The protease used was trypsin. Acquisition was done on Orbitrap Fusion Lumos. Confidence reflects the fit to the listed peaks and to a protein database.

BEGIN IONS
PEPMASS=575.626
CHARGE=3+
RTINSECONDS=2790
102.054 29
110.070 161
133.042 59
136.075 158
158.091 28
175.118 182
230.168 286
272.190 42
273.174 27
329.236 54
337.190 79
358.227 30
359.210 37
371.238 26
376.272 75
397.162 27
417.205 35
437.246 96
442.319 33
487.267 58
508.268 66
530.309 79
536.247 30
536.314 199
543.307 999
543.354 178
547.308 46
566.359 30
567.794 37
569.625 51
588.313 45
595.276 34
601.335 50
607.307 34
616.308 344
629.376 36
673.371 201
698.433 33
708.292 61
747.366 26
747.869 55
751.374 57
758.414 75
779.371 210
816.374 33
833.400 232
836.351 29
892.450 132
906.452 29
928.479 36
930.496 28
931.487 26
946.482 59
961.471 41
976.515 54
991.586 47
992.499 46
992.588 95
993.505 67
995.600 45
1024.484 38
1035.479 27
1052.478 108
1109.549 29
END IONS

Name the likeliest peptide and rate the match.
  [TMT6plex]-EQEYLC[Carbamidomethyl]HVYVR, probability 0.99

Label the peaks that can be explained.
{"175.118": "y1 +R", "437.246": "y3 +YV", "536.314": "y4 +V", "673.371": "y5 +H", "337.190": "y5 2+", "833.400": "y6 +C[Carbamidomethyl]", "417.205": "y6 2+", "946.482": "y7 +L", "1109.549": "y8 +Y", "359.210": "b1 +[TMT6plex]-E", "487.267": "b2 +Q", "616.308": "b3 +E", "779.371": "b4 +Y", "892.450": "b5 +L", "1052.478": "b6 +C[Carbamidomethyl]", "595.276": "b7 2+ +H", "158.091": "y1-NH3", "816.374": "y6-NH3", "588.313": "a3", "751.374": "a4", "1024.484": "a6", "397.162": "int(C[Carbamidomethyl]HV)", "102.054": "imm(E)", "110.070": "imm(H)", "133.042": "imm(C(cam))", "136.075": "imm(Y)", "230.168": "whole tag"}

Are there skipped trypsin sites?
Count: 0.

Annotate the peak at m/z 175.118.
m/z 175.118 is due to y1, that is, the last residue (R), charge 1+.

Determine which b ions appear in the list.
b1, b2, b3, b4, b5, b6 and b7.

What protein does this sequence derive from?
YKT6 v-SNARE homolog (YKT6, A0ABI7XEQ1), residues 193 to 203.